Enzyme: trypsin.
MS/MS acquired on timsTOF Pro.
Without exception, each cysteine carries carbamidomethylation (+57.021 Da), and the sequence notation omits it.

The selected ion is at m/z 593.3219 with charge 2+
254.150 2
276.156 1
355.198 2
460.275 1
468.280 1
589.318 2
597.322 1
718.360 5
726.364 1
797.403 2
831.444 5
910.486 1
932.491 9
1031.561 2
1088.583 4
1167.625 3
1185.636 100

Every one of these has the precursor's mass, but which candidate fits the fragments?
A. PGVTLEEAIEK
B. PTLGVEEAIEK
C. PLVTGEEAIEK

A, i.e. PGVTLEEAIEK.

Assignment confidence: confident, 99%
Annotation: precursor (1185.636), y8 (932.491), y6 (718.360), y7 (831.444), y10 (1088.583), y5 (589.318), b8 (797.403), y9 (1031.561), b4 (355.198), b3 (254.150), y4 (460.275), b9 (910.486), b5 (468.280), b6 (597.322), b7 (726.364), y2 (276.156)